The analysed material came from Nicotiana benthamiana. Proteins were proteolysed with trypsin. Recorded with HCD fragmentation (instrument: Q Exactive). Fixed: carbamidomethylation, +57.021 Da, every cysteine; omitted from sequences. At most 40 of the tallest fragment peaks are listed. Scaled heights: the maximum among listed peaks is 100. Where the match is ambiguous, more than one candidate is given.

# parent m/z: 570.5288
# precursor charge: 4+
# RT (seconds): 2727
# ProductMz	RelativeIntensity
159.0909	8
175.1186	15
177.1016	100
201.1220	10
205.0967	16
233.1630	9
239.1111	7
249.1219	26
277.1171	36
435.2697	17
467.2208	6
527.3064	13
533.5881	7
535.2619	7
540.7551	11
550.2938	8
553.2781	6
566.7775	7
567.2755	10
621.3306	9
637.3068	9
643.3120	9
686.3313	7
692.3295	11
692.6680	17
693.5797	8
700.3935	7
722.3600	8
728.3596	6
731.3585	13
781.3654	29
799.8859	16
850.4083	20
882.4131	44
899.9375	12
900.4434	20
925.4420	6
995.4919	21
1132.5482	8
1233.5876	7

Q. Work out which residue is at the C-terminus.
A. Arginine [R].

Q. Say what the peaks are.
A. 175.1186 y1, 177.1016 a2, 201.1220 int(VT), 205.0967 b2, 239.1111 int(TH), 249.1219 int(FE-CO), 277.1171 int(FE), 435.2697 y3, 467.2208 int(EVTH), 533.5881 y13+++, 550.2938 y4, 566.7775 y9++, 567.2755 y14+++, 621.3306 y5, 643.3120 y16+++, 692.3295 y17+++, 692.6680 y17+++ iso1, 722.3600 y12-H2O++, 731.3585 y12++, 781.3654 y6, 799.8859 y13++, 850.4083 y14++, 882.4131 y7, 899.9375 y15++, 900.4434 y15++ iso1, 995.4919 y8, 1132.5482 y9, 1233.5876 y10

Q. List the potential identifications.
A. GFFEVTHDITHLTCADFLR, probability 99%

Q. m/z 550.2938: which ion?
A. m/z 550.2938 is labelled y4, which refers to the last 4 residues (DFLR), charge 1+.

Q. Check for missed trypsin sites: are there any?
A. No, none.